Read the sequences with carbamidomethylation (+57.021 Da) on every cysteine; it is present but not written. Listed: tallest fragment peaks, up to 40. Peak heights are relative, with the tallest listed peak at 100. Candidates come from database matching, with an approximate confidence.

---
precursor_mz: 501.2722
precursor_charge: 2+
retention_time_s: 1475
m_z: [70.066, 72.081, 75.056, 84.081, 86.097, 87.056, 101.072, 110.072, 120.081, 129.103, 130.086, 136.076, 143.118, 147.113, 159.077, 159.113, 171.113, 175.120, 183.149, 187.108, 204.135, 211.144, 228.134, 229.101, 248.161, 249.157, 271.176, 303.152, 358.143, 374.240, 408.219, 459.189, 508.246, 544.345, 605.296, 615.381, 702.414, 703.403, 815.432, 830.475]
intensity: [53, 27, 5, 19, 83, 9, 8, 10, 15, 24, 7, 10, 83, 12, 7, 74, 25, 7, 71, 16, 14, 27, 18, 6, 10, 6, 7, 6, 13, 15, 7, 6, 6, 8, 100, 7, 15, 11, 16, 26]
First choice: SVPIPMETK [0.99]
Modified residues: none
Chemical formula: C44H76N10O14S
Theoretical neutral mass: 1000.5263 Da
Error: +3.5 ppm
Intensity explained: 66%
Bond coverage: 5 of 8
From protein: Repeat protein (ANACAC_01693, B0MDQ0)
Position in protein: 102-110
Taxon: Anaerostipes caccae
Explained peaks:
ion	m/z
imm P	70.066
imm V	72.081
imm K-NH3	84.081
imm L/I	86.097
y1-H2O	129.103
y1-NH3	130.086
y1	147.113
a2	159.113
int(PI-CO)	183.149
b2	187.108
int(PI)	211.144
int(PM)	229.101
y2	248.161
y5 2+	303.152
int(PME)	358.143
y7 2+	408.219
int(PMET)	459.189
y4	508.246
y5	605.296
y7	815.432
Likely also present: GIGASAGIGIGK (2+, m/z 500.79): b2 171.113, y2 204.135, b3 228.134, y4 374.240, y6 544.345, y7 615.381, y8 702.414, y10 830.475

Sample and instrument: Species in the dataset: Anaerostipes caccae and Pseudoramibacter alactolyticus. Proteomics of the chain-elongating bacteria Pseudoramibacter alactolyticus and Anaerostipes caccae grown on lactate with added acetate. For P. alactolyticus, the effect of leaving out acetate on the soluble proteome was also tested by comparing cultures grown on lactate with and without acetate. The sample: material: cells; time: mid-exponential phase. Digestion of the proteins employed trypsin. Spectra from Q Exactive, fragmentation method HCD.